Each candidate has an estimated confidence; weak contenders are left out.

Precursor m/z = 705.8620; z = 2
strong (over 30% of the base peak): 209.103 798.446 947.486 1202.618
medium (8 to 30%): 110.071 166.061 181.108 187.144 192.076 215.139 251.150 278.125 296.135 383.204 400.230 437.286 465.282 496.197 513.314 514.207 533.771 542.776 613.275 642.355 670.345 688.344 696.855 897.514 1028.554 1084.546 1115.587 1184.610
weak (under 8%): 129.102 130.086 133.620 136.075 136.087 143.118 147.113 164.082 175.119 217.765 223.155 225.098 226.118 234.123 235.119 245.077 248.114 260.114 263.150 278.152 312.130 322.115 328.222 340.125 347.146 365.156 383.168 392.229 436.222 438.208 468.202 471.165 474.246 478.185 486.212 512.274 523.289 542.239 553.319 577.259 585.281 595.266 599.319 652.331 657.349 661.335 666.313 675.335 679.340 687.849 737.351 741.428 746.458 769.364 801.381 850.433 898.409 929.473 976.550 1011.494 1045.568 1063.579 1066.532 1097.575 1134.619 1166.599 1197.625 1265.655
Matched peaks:
m/z 175.119: y1+ +R
m/z 400.230: y3+ +PQ
m/z 513.314: y4+ +L
m/z 642.355: y5+ +E
m/z 741.428: y6+ +V
m/z 798.446: y7+ +G
m/z 897.514: y8+ +V
m/z 1028.554: y9+ +M
m/z 1115.587: y10+ +S
m/z 1202.618: y11+ +S
m/z 670.345: y12++ +H
m/z 209.103: b2+ +AH
m/z 296.135: b3+ +S
m/z 383.168: b4+ +S
m/z 514.207: b5+ +M
m/z 613.275: b6+ +V
m/z 769.364: b8+ +GV
m/z 898.409: b9+ +E
m/z 1011.494: b10+ +L
m/z 383.204: y3-NH3+
m/z 1097.575: y10-H2O+
m/z 1184.610: y11-H2O+
m/z 661.335: y12-H2O++
m/z 278.125: b3-H2O+
m/z 365.156: b4-H2O+
m/z 496.197: b5-H2O+
m/z 595.266: b6-H2O+
m/z 181.108: a2+
m/z 486.212: a5+
m/z 585.281: a6+
m/z 696.855: prec-H2O++
m/z 225.098: internal-HS
m/z 226.118: internal-PQ
m/z 312.130: internal-HSS
m/z 110.071: imm H
Assignment: AHSSMVGVELPQR
Posterior probability: 0.99
Modified residues: none; Elemental formula: C59H99N19O19S; Calculated monoisotopic mass: 1409.7085 Da; Error: +0.6 ppm; Matched intensity: 61%; Backbone bonds with an ion: 11 of 12; Protein: Phosphoglycerate kinase (A0A0F7SEK8); Residues: 173-185
Probable second peptide in the scan: TIIHPLATESAMK/2 at m/z 706.38, with y1+ 147.113, b2+ 215.139, y2+ 278.152, b3+ 328.222, y4+ 436.222, b4+ 465.282, y6+ 666.313, y7+ 737.351, b7+ 746.458, y8+ 850.433, y9+ 947.486, b9+ 976.550, b10+ 1063.579, y10+ 1084.546, b11+ 1134.619, y11+ 1197.625, b12+ 1265.655

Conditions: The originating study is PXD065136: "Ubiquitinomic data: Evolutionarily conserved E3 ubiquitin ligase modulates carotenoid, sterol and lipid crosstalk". Sample source (organism): Phaffia rhodozyma. Recorded for this sample: strain: CBS 6938; material: cells; time: 12 h culture; extract: K-ε-GG ubiquitin remnant peptide enrichment. Proteins were proteolysed with trypsin. Setup: Q Exactive HF-X, HCD.